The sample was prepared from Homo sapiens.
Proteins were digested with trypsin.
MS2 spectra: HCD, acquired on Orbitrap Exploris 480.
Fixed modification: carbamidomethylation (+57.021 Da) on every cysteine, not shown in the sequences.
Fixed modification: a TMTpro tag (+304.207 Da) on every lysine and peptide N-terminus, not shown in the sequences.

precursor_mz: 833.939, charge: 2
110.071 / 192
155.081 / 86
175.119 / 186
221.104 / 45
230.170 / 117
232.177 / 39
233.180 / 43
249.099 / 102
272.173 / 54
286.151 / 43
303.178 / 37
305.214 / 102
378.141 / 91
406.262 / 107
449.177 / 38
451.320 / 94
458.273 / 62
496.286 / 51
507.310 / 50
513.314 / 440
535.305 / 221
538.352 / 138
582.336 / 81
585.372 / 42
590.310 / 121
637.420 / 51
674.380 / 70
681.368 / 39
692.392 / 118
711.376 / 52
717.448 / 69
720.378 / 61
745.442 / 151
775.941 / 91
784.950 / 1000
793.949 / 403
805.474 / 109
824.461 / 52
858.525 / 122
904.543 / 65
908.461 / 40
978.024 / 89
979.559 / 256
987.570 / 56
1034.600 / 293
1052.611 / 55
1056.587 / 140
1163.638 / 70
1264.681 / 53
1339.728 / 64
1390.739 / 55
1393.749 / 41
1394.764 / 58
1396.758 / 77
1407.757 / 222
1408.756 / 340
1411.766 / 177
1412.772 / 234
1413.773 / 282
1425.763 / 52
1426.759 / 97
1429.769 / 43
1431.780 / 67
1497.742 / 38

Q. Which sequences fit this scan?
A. {"TEPILES[+79.9663]PLQR": "99%"}

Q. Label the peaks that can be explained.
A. 175.119 y(1) | 286.151 y(2)-NH3 | 303.178 y(2) | 305.214 cleaved tag | 378.141 internal S[+79.9663]PL | 406.262 b(1) | 496.286 y(4)-NH3 | 507.310 a(2) | 513.314 y(4) | 535.305 b(2) | 582.336 y(5)-H3PO4 | 711.376 y(6)-H3PO4 | 717.448 a(4) | 745.442 b(4) | 784.950 precursor-H3PO4++ | 824.461 y(7)-H3PO4 | 858.525 b(5) | 987.570 b(6) | 1034.600 y(9)-H3PO4 | 1056.587 b(7)-H3PO4 | 1163.638 y(10)-H3PO4

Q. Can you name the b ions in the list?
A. b1, b2, b4, b5 and b6.

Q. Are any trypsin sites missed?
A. Zero missed sites.